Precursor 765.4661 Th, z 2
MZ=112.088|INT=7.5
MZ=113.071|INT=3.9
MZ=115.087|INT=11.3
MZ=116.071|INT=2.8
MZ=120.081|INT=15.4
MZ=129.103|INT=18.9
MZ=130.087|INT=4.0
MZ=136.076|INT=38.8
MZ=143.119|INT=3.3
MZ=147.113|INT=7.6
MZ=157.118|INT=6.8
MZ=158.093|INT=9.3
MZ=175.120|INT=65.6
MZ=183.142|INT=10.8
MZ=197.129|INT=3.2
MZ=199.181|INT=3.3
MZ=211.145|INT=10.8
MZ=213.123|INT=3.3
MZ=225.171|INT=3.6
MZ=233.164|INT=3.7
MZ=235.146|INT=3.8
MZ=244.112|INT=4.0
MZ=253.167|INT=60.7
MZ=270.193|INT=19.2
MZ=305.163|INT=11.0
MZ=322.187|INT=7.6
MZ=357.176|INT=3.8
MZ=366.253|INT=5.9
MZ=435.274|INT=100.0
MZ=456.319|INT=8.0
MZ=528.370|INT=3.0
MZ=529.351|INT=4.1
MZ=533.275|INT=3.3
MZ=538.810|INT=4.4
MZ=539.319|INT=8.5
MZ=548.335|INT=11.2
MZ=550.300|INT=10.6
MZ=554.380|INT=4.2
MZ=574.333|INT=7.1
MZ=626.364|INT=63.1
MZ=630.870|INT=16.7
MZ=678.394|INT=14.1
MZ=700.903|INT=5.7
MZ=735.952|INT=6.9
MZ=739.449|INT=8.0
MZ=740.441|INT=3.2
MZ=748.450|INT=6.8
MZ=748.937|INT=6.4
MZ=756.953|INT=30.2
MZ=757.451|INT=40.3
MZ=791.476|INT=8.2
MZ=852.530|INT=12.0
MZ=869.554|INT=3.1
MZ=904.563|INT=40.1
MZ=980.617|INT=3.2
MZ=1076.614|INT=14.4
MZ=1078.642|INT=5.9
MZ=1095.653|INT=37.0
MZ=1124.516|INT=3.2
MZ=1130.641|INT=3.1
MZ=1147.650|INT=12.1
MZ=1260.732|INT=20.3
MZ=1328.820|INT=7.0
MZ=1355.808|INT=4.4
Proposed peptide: LRLAGDLLKDLFR
ID confidence: confident, 99%
Mods: none
Chemical formula: C70H120N20O18
Calculated mass: 1528.9089 Da
Precursor mass error: +5.7 ppm
Intensity explained: 75%
Bond coverage: 10 of 12
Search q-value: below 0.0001
Protein: DNA-directed RNA polymerase subunit beta (PF1564, Q8U0M3)
Protein positions: 345-357
Taxon: Pyrococcus furiosus
Order not shown by the fragments: L1-R2, G5-D6
Annotation: 435.274 y(3), 175.120 y(1), 626.364 b(6), 253.167 b(2)-NH3, 757.451 prec-NH3 2+ isotope, 904.563 y(7), 1095.653 b(10), 756.953 prec-NH3 2+, 1260.732 y(11), 270.193 b(2), 630.870 y(11) 2+, 120.081 F immonium, 1076.614 y(9), 678.394 y(5), 1147.650 y(10), 852.530 b(8), 548.335 b(10) 2+, 305.163 y(2)-NH3, 550.300 y(4), 158.093 y(1)-NH3, 791.476 y(6), 739.449 b(7), 322.187 y(2), 112.088 R-NH3 immonium, 574.333 y(10) 2+, 366.253 b(3)-NH3, 1355.808 b(12), 538.810 y(9) 2+, 357.176 int LAGD, 533.275 y(4)-NH3

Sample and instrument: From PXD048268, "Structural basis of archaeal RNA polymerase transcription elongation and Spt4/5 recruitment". Organism: Pyrococcus furiosus. The sample: material: His-tag affinity eluate from cell lysate; genotype: His-tagged rpoD (RNA polymerase subunit D); treatment: pulldown bait: His-tagged RNA polymerase; time: 12 hours growth; medium: half-strength SME with yeast extract, peptone, pyruvate; setting: 95 °C, anaerobic. The proteins underwent trypsin digestion. MS/MS acquired on Q Exactive HF.